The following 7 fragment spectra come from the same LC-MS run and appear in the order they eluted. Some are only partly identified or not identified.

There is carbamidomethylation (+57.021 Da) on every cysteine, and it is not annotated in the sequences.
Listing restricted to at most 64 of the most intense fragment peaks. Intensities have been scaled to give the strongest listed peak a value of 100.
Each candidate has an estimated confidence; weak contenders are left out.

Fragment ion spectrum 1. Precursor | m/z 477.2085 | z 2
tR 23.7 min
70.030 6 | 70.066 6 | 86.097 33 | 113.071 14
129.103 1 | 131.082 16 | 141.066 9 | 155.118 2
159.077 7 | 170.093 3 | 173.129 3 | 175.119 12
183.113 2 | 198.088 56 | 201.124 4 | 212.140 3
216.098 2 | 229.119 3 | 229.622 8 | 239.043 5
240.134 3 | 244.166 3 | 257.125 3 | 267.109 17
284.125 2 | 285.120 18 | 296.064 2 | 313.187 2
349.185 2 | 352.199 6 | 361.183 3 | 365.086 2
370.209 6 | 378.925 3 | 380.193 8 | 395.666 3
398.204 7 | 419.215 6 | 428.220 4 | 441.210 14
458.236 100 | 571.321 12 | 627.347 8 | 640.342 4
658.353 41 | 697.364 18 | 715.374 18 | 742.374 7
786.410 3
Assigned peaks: 175.12 -> y1+; 361.18 -> y3+; 458.24 -> y4+; 229.62 -> y4++; 571.32 -> y5+; 658.35 -> y6+; 715.37 -> y7+; 786.41 -> y8+; 239.04 -> b2+; 296.06 -> b3+; 441.21 -> y4-NH3+; 640.34 -> y6-H2O+; 697.36 -> y7-H2O+; 349.19 -> y7-H2O++; 141.07 -> b2-H3PO4+; 198.09 -> b3-H3PO4+; 285.12 -> b4-H3PO4+; 365.09 -> b4-H2O+; 398.20 -> b5-H3PO4+; 428.22 -> prec-H3PO4++; 173.13 -> internal SI-CO; 183.11 -> internal SI-H2O; 201.12 -> internal SI; 216.10 -> internal AGS; 284.13 -> internal PGE; 70.07 -> Imm-P; 86.10 -> Imm-L/I
ID: S(ph)AGSIPGER
Certainty: 0.99
Mass error: +1.0 ppm | Intensity explained: 75% | Backbone bonds with an ion: 7 of 8 | Organism: Homo sapiens

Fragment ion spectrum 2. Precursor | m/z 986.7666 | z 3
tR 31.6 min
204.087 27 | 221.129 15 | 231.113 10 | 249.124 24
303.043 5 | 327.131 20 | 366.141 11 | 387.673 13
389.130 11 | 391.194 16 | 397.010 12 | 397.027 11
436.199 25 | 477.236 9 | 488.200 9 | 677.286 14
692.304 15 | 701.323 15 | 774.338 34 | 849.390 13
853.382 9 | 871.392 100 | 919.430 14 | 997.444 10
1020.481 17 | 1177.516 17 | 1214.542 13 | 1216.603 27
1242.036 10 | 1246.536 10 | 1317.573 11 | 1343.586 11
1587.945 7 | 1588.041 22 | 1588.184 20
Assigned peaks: 391.19 -> y3+; 677.29 -> y7+; 774.34 -> y8+; 387.67 -> y8++; 871.39 -> y9+; 436.20 -> y9++; 1214.54 -> y12+; 1343.59 -> y13+; 849.39 -> y16++; 249.12 -> b2+; 477.24 -> b4+; 853.38 -> y9-H2O+; 231.11 -> b2-H2O+; 221.13 -> a2+; 389.13 -> internal GDTD
ID: FTIDS(ph)DAVSASSPEKESQQPPGGGDTDR
Certainty: 0.60
Other candidates: FTIDSDAVSASS(ph)PEKESQQPPGGGDTDR - 0.20; FTIDSDAVSAS(ph)SPEKESQQPPGGGDTDR - 0.05
Localization is not certain.
Organism: Homo sapiens

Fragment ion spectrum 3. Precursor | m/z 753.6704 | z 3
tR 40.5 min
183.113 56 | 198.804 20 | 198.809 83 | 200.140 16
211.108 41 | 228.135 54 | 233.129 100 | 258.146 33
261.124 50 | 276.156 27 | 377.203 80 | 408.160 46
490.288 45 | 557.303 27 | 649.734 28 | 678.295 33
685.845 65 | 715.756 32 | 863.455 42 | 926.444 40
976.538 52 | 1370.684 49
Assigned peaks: 276.16 -> y2+; 377.20 -> y3+; 490.29 -> y4+; 863.46 -> y7+; 976.54 -> y8+; 557.30 -> y9++; 1370.68 -> y11+; 685.85 -> y11++; 228.14 -> b2+; 258.15 -> y2-H2O+; 211.11 -> b2-NH3+; 200.14 -> a2+; 233.13 -> internal PY-CO; 261.12 -> internal PY; 408.16 -> internal PYM(ox)
ID: INPYM(ox)SS(ph)PCHIEMILTEK
Certainty: 0.70
Other candidates: INPYM(ox)S(ph)SPCHIEMILTEK - 0.10; INPY(ph)M(ox)SSPCHIEMILTEK - 0.10
Localization is not certain.
Organism: Homo sapiens

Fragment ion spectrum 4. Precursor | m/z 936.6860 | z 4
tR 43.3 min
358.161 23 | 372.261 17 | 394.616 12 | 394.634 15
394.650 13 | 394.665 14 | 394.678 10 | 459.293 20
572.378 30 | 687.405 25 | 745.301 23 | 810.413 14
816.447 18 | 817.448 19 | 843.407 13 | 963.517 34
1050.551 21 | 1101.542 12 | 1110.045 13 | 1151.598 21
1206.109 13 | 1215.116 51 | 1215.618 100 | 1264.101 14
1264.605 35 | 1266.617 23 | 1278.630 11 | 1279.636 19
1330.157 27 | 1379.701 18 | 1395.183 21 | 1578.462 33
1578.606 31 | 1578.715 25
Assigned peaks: 372.26 -> y3+; 459.29 -> y4+; 572.38 -> y5+; 687.41 -> y6+; 816.45 -> y7+; 963.52 -> y8+; 1050.55 -> y9+; 1151.60 -> y10+; 1266.62 -> y11+; 1379.70 -> y12+; 1264.10 -> y21++; 358.16 -> b3+; 745.30 -> b7+; 1110.05 -> y19-H3PO4++; 1215.12 -> y21-H3PO4++; 1279.64 -> y22-H3PO4++; 1330.16 -> y23-H3PO4++; 817.45 -> y7+ isotope; 1215.62 -> y21-H3PO4++ isotope; 1264.61 -> y21++ isotope
ID: IEDSGENLETEPLES(ph)QDRELLDTSFEDLSKPK
Certainty: 0.98
Mass error: +4.3 ppm | Intensity explained: 70% | Backbone bonds with an ion: 13 of 31 | Organism: Homo sapiens

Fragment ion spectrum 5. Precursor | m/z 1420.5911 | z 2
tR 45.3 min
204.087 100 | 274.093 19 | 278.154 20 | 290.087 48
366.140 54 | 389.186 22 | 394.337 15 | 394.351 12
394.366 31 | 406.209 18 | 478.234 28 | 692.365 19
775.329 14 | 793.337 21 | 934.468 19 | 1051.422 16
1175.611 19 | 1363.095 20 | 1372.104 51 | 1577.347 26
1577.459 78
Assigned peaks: 278.15 -> y2+; 478.23 -> y4+; 692.37 -> y6+; 934.47 -> y8+; 1175.61 -> y10+; 389.19 -> y3-H2O+; 406.21 -> b4-H3PO4+; 793.34 -> b7-H3PO4+; 1051.42 -> b9-H3PO4+
ID: (pyro)-QPS(ph)KEEEEEEEEEQLNQTLAEMK
Certainty: 0.90
Mass error: +1.6 ppm | Intensity explained: 28% | Backbone bonds with an ion: 5 of 22 | Organism: Homo sapiens

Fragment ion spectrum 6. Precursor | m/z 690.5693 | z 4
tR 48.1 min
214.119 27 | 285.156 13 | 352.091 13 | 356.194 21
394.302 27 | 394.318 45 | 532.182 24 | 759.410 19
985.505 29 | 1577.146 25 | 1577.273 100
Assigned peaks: 214.12 -> b3+; 285.16 -> b4+; 356.19 -> b5+; 985.51 -> b12+; 759.41 -> y7-H3PO4+; 352.09 -> internal PSS(ph)
ID: AAAAAAAATMALAAPSS(ph)PTPES(ph)PTMLTK
Certainty: 0.15
Other candidates: AAAAAAAAT(ph)MALAAPSSPTPES(ph)PTMLTK - 0.10; AAAAAAAATMALAAPSSPT(ph)PES(ph)PTMLTK - 0.05; AAAAAAAATMALAAPS(ph)SPTPES(ph)PTMLTK - 0.05
Localization is not certain.

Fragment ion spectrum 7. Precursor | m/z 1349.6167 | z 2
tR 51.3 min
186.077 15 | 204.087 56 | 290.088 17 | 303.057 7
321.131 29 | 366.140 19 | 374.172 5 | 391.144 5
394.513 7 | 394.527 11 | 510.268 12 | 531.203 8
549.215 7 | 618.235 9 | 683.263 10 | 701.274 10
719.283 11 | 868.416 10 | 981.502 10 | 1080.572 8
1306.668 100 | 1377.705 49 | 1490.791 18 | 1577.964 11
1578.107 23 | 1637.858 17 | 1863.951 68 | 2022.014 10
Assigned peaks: 510.27 -> y4+; 868.42 -> y7+; 981.50 -> y8+; 1080.57 -> y9+; 1306.67 -> y11+; 1377.71 -> y12+; 1490.79 -> y13+; 1637.86 -> y14+; 1863.95 -> y16+; 2022.01 -> y18+; 374.17 -> internal PEF
ID: TS(ph)TFCGTPEFLAPEVLTQEAYTR
Certainty: 0.40
Other candidates: T(ph)STFCGTPEFLAPEVLTQEAYTR - 0.20; TST(ph)FCGTPEFLAPEVLTQEAYTR - 0.20; TSTFCGT(ph)PEFLAPEVLTQEAYTR - 0.10
Localization is not certain.
Organism: Homo sapiens

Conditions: The sample material stems from Homo sapiens. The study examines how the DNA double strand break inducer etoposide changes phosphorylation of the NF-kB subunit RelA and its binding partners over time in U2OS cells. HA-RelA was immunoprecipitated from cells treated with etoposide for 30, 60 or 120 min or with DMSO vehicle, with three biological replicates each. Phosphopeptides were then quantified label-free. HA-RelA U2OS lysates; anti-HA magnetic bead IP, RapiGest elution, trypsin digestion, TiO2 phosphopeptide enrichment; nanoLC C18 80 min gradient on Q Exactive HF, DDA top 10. Recorded for this sample: strain: U2OS; material: cells; genotype: stable HA-RelA expression; treatment: etoposide; dose: 50 µM; time: 120 min; medium: DMEM with 10% FBS; extract: anti-HA RelA immunoprecipitation, TiO2 phosphopeptide enrichment. Proteins were subjected to digestion with trypsin. Fragmentation: HCD; instrument: Q Exactive HF.